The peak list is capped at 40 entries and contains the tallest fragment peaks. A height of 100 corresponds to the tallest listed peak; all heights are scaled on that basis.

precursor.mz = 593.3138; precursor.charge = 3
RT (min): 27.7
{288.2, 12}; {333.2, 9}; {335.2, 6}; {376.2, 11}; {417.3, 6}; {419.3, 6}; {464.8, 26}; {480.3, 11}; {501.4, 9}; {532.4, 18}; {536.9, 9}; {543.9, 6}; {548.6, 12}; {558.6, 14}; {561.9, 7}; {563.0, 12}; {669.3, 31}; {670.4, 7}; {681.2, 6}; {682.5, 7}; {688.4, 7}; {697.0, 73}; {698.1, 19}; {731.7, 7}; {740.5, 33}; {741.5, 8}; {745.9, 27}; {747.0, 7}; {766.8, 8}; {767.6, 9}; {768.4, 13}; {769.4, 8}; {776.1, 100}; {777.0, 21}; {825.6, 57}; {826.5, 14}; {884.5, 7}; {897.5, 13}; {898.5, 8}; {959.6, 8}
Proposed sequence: KVASPAQAQEVHDELR (prob. 99%)
Mods: none; Elemental formula: C75H124N24O26; Theoretical neutral mass: 1776.9119 Da; Error: +4.3 ppm; Intensity explained: 65%; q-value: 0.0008; Peptide ends: one end was not made by the enzyme
Matched peaks: y14++ at 776.1, y12++ at 697.0, y15++ at 825.6, y13++ at 740.5, y5+ at 669.3, b14++ at 745.9, y4+ at 532.4, y6+ at 768.4, y7+ at 897.5, y2+ at 288.2, y9++ at 548.6, y7+ isotope at 898.5, y6+ isotope at 769.4, y5+ isotope at 670.4, b7+ at 682.5, b13++ at 681.2, y5++ at 335.2, y3+ at 417.3

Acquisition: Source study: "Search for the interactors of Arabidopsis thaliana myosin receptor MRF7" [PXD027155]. Organism(s): Arabidopsis thaliana. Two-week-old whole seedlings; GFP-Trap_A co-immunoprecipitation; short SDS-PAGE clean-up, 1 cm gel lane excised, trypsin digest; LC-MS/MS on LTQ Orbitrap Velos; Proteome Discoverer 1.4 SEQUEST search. The sample: strain: Col-0; material: whole seedlings; genotype: overexpression of GFP-ΔMRF7 (lacking DUF593); treatment: GFP-Trap pull-down; time: 2 weeks; medium: half-strength MS agar; extract: GFP-Trap co-immunoprecipitate, in-gel trypsin digest. The peptides result from digestion with trypsin. Run on LTQ Orbitrap Velos, fragmented with CID. Fragment masses are of low resolution, good to about 0.5 m/z.